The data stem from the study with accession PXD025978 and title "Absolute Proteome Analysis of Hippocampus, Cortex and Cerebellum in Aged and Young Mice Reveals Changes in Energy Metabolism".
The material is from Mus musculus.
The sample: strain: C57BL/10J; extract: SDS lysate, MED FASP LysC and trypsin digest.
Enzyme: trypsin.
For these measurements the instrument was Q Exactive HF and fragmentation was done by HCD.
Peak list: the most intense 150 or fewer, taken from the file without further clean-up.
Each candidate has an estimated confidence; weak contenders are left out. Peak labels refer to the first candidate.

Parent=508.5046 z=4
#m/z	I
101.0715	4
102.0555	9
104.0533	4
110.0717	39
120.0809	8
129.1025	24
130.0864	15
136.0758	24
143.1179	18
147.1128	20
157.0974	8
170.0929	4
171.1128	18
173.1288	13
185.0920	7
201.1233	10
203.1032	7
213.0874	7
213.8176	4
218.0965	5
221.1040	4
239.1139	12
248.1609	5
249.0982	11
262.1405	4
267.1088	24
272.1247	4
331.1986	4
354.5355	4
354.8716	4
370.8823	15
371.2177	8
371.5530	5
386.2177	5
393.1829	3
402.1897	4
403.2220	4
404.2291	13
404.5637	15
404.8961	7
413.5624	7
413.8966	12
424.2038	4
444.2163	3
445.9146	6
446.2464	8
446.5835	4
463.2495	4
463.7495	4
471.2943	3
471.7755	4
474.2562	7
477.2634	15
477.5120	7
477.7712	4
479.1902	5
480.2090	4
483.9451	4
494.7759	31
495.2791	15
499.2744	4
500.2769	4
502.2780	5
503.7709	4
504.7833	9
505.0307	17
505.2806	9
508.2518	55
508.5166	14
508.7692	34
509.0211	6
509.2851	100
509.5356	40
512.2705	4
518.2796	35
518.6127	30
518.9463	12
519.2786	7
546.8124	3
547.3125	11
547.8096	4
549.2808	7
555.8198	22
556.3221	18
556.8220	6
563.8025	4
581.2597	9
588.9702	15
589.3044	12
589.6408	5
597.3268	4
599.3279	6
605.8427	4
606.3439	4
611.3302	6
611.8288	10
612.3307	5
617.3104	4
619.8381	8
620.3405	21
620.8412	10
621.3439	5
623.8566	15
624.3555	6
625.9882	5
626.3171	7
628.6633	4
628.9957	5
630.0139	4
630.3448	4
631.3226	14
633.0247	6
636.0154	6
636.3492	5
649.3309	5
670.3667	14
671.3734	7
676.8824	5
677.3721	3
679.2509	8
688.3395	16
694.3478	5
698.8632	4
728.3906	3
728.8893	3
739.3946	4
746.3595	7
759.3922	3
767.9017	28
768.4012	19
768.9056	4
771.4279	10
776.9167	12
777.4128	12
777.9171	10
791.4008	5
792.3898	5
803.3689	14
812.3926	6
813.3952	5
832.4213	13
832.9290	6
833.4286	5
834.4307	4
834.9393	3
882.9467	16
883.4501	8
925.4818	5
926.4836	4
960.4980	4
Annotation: 471.78 [y8 2+]; 555.82 [y10 2+ +PA]; 370.88 [y10 3+]; 620.34 [y11 2+ +E]; 413.90 [y11 3+]; 676.88 [y12 2+ +L]; 728.39 [y13 2+ +C]; 776.92 [y14 2+ +P]; 518.28 [y14 3+]; 882.95 [y16 2+ +PD]; 588.97 [y16 3+]; 267.11 [b2 +HE]; 479.19 [b4 +PD]; 679.25 [b6 +PC]; 611.33 [y11-H2O 2+]; 611.83 [y11-NH3 2+]; 767.90 [y14-H2O 2+]; 249.10 [b2-H2O]; 239.11 [a2]; 102.06 [imm. E]; 104.05 [imm. M]; 110.07 [imm. H]; 371.22 [y10 3+ iso1]; 371.55 [y10 3+ iso2]; 518.61 [y14 3+ iso1]; 518.95 [y14 3+ iso2]; 519.28 [y14 3+ iso3]; 556.32 [y10 2+ iso1]; 556.82 [y10 2+ iso2]; 589.30 [y16 3+ iso1]; 589.64 [y16 3+ iso2]; 612.33 [y11-NH3 2+ iso1]; 620.84 [y11 2+ iso1]; 621.34 [y11 2+ iso2]; 728.89 [y13 2+ iso1]; 768.40 [y14-H2O 2+ iso1]; 768.91 [y14-H2O 2+ iso2]; 777.41 [y14 2+ iso1]; 777.92 [y14 2+ iso2]; 883.45 [y16 2+ iso1]
Best hit: HEPDPCLEPAPGRRVAMR (0.90)
Modified residues: none
Molecular formula: C85H139N29O25S2
Calculated mass: 2029.9938 Da
Precursor mass error: -2.2 ppm
Share of listed intensity explained: 33%
Bonds covered: 7 of 17
Protein: Serine/threonine-protein kinase BRSK1 (Brsk1, Q5RJI5)
Position in protein: 290-307
Taxon: Mus musculus
Order not fixed by the main ion series: H1-E2, P3-D4, P9-A10, P11-R18